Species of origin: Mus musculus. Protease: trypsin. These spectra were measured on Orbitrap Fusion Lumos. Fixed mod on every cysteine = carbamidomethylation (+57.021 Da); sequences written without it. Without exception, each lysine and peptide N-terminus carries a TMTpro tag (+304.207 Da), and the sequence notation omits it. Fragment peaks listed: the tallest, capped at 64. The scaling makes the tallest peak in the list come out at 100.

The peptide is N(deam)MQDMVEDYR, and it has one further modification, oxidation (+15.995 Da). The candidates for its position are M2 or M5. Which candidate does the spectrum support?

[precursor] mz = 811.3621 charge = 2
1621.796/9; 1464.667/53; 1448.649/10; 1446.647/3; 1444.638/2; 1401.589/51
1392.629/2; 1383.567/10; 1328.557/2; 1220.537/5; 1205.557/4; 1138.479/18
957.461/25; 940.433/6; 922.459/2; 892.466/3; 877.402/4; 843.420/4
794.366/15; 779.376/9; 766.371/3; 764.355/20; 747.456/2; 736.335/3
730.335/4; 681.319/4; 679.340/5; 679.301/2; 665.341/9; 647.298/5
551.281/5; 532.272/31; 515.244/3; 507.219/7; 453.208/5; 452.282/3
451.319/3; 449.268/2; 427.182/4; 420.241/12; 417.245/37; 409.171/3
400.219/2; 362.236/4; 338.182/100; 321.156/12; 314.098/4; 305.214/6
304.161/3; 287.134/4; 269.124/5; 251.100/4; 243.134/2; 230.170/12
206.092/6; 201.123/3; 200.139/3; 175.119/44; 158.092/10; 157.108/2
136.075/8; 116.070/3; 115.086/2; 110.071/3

The modification lies on M5, hence N(deam)MQDM(ox)VEDYR. Agreement with b2 at 551.281 and b3 at 679.340 is found for M5 but not for M2.

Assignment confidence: 99%
Assignments: 175.12 -> y1; 338.18 -> y2; 453.21 -> y3; 681.32 -> y5; 420.24 -> b1; 551.28 -> b2; 679.34 -> b3; 794.37 -> b4; 157.11 -> y1-H2O; 158.09 -> y1-NH3; 321.16 -> y2-NH3; 764.36 -> y6-CH4SO; 1138.48 -> y9-CH4SO; 877.40 -> b5-CH4SO; 1220.54 -> b8-CH4SO; 766.37 -> a4; 136.08 -> imm. Y; 305.21 -> tag ion